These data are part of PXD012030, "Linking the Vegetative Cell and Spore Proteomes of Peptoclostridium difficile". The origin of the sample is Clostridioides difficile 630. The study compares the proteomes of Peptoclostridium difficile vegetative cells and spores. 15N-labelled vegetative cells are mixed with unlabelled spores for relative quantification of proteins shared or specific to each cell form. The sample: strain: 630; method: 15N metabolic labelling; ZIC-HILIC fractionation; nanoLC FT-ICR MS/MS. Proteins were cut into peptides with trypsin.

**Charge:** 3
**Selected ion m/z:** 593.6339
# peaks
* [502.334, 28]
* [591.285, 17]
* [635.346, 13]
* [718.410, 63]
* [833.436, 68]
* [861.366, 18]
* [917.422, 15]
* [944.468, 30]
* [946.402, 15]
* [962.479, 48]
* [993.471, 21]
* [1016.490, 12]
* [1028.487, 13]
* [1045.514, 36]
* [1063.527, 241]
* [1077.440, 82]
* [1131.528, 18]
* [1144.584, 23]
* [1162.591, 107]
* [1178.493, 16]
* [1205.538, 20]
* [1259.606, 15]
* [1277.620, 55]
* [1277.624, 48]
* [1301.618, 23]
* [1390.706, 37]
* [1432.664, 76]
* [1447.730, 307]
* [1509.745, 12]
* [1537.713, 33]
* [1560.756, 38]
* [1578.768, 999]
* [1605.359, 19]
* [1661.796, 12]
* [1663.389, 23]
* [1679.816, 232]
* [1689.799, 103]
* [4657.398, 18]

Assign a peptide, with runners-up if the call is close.
* VTMGLDVTEDTDKNLK	0.99

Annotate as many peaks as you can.
y4 502.334, y6 718.410, y7 833.436, y8-H2O 944.468, y8 962.479, y9-H2O 1045.514, y9 1063.527, y10-H2O 1144.584, y10 1162.591, y11-H2O 1259.606, y11 1277.620, y12 1390.706, y13 1447.730, y14-H2O 1560.756, y14 1578.768, y15-H2O 1661.796, y15 1679.816

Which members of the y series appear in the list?
y4, y6, y7, y8, y9, y10, y11, y12, y13, y14 and y15.